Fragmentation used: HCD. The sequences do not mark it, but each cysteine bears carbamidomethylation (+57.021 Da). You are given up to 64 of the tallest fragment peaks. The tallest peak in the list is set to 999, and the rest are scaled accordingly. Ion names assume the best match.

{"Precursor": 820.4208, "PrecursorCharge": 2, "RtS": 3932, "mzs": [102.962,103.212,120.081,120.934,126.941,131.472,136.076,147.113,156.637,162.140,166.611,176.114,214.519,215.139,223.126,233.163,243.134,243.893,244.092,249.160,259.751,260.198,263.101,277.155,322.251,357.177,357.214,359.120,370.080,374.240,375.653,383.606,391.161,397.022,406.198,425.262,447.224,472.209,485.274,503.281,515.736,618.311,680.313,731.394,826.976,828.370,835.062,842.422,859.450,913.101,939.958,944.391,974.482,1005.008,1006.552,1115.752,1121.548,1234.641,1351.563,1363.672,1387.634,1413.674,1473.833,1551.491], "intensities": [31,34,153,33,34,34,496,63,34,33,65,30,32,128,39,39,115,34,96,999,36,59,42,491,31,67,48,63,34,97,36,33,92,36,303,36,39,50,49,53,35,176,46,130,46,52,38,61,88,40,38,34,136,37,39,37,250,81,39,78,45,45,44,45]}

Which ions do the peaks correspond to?
120.081,immonium F
136.076,immonium Y
147.113,y1
215.139,int IE-CO
243.134,int IE
244.092,int DQ
249.160,a2
260.198,y2
263.101,int FD
277.155,b2
357.177,int DQI
357.214,y3-NH3
359.120,int DEN
374.240,y3
391.161,int FDQ
406.198,b3
485.274,y4-H2O
503.281,y4
618.311,y5
731.394,y6
842.422,y7-NH3
859.450,y7
974.482,y8
1121.548,y9
1234.641,y10
1363.672,y11

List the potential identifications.
YIELFDQIDENLK
Estimated probability: 99%
Alternative assignments: nothing close

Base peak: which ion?
You are looking at a2 at m/z 249.160, which corresponds to the first 2 residues (YI), charge 1+, minus CO.